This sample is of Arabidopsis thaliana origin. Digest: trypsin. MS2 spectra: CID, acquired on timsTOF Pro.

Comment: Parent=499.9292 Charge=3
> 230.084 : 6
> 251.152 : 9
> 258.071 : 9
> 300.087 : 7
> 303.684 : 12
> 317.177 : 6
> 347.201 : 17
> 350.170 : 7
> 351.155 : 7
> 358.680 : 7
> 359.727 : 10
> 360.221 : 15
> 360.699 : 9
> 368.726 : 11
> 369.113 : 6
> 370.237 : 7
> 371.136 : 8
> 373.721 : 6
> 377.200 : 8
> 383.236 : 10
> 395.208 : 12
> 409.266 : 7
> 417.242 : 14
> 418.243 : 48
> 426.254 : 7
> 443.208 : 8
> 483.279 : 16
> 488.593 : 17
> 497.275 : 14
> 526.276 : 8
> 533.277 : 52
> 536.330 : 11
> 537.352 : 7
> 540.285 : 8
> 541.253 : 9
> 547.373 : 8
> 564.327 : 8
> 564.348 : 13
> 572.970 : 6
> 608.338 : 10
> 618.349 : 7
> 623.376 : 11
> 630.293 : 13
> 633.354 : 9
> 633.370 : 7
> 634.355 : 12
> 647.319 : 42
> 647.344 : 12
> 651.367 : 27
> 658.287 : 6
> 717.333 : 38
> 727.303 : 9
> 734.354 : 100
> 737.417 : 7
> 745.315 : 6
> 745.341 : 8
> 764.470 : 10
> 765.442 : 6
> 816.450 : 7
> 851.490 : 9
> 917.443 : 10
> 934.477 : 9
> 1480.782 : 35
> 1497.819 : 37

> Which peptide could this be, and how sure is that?
KQHGISISNDAATR [very strong, 99%]

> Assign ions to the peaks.
- 734.354: y7
- 533.277: y5
- 418.243: y4
- 647.319: y6
- 717.333: y7-17
- 651.367: b6
- 347.201: y3
- 417.242: b8-18(2+)
- 630.293: y6-17
- 395.208: internal-HGIS
- 917.443: y9-17
- 851.490: b8
- 934.477: y9
- 633.354: b6-18
- 377.200: b3-17
- 564.327: b5
- 358.680: y7-18(2+)
- 426.254: b8(2+)
- 317.177: b6-18(2+)
- 373.721: b7-18(2+)

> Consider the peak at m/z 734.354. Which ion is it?
Ion: y7. m/z: 734.354. Corresponds to the last 7 residues (SNDAATR), charge 1+.

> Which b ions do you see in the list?
b5, b6 and b8.